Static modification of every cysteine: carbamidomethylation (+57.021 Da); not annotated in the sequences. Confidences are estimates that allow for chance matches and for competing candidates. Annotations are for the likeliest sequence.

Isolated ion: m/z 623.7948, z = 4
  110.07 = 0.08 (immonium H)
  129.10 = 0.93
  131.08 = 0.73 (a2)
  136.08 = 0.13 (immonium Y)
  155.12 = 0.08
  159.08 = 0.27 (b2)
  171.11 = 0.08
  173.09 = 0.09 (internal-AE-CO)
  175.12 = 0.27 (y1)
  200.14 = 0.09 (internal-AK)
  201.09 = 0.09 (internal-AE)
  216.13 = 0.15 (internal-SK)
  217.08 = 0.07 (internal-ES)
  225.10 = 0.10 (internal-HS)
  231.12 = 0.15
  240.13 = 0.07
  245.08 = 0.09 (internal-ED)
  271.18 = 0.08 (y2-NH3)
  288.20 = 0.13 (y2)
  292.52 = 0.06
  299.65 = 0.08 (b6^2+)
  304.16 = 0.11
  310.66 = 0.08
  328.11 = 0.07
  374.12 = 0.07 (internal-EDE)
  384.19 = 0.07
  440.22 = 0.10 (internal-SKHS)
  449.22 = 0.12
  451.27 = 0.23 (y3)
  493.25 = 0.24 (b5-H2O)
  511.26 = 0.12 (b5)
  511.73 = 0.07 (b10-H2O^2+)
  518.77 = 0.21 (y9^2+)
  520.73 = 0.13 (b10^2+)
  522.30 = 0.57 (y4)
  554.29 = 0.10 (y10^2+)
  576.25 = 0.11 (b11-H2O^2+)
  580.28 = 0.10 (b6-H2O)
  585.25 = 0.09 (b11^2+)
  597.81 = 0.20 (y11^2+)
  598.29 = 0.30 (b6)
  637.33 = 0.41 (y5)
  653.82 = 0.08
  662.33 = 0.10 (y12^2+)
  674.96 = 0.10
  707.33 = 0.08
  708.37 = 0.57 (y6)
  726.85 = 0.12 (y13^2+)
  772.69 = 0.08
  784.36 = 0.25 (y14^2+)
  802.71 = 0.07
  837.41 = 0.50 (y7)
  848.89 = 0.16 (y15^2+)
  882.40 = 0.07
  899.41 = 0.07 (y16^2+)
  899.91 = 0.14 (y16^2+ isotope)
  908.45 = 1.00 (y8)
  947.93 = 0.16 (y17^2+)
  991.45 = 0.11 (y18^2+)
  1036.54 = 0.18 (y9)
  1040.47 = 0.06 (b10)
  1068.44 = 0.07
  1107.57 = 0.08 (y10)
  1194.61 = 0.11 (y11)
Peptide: SASKHSPTEDEESAKAEADAYIR
Conf.: 99%
PTMs: none | Calculated mass: 2491.1463 Da | Mass error: +1.5 ppm | Matched intensity: 79% | Cleavages seen: 19 of 22 | Species: Homo sapiens

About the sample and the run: Sampled organism(s): Homo sapiens. The sample: clinical group: histologically normal; time: adult; material: frontal cortex; extract: basic reversed-phase peptide fractionation; method: basic reversed-phase fractionation, LTQ Orbitrap Elite; fraction: 04. Fragmentation was done with HCD.